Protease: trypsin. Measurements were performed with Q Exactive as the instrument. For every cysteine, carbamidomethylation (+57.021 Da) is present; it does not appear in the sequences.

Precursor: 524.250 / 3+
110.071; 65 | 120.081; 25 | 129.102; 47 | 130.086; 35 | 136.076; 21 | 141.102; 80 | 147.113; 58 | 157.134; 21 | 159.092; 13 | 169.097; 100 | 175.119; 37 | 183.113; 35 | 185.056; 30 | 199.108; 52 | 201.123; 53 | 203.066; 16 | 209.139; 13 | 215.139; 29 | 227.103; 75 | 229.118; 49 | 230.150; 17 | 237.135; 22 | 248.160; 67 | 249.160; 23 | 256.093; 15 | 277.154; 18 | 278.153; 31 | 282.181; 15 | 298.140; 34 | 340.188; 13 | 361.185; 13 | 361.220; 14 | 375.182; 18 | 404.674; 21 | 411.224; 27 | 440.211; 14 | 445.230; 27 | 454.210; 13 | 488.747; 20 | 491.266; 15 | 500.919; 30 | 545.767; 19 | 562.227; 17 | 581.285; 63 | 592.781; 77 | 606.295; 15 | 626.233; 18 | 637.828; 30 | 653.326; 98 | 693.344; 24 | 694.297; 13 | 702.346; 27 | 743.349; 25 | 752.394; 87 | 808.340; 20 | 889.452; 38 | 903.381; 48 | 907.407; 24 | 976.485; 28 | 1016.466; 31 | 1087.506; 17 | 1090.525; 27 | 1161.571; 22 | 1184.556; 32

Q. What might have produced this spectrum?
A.
* LDSAPAICHDNVMK	very strong, 99%

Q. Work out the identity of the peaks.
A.
110.071  immonium H
129.102  y1-18
130.086  y1-17
147.113  y1
201.123  a2
229.118  b2
278.153  y2
282.181  internal PAI
298.140  b3-18
491.266  y4
592.781  y10^2+
606.295  y5
694.297  internal PAICHD
743.349  y6
903.381  y7
1016.466  y8
1087.506  y9
1184.556  y10
Probably mixed in: APEIANSHVEYSVR (3+), giving b2 169.097, y1 175.119, y3 361.220, b4 411.224, y5 653.326, y6 752.394, y7 889.452, y8 976.485, y9 1090.525, y10 1161.571